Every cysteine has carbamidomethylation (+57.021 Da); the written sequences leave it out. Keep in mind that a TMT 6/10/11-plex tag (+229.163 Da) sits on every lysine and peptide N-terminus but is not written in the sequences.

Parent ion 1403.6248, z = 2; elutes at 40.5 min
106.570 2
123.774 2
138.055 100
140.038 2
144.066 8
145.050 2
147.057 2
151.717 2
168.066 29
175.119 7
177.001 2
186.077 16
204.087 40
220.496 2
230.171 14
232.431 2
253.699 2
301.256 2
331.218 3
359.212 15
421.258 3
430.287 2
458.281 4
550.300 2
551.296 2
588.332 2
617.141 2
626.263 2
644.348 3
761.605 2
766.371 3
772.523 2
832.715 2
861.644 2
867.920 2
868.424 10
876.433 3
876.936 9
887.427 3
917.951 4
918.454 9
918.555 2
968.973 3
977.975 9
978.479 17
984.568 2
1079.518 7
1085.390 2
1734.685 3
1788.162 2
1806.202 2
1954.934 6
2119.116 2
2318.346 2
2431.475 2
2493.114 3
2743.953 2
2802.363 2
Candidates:
#1 EVGEEN[Glycan:HexNAc2Hex4]VSEEVFR, probability 0.90
Theoretical neutral mass: 2805.2277 Da | Mass error: +2.6 ppm | Matched intensity: 75% | Order not fixed by the main ion series: G3-E4, E5-N6, S8-E9, V11-F12
Identified fragments: y1 175.119 | y3 421.258 | y4 550.300 | y6 766.371 | b1 359.212 | b2 458.281 | b4 644.348 | b6 887.427 | a1 331.218 | a2 430.287 | ox HexNAc fragment 138.055 | ox HexNAc fragment 144.066 | ox HexNAc-2H2O 168.066 | ox HexNAc-H2O 186.077 | ox HexNAc 204.087 | Y0++ 876.433 | Y1++ 977.975 | Y2++ 1079.518 | Y1 1954.934 | cleaved tag 230.171 | Y1++ iso1 978.479

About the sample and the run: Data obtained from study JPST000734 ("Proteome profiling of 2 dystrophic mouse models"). Material from Mus musculus was analysed. Protease for the digest: trypsin. Spectra were recorded on Q Exactive using HCD fragmentation.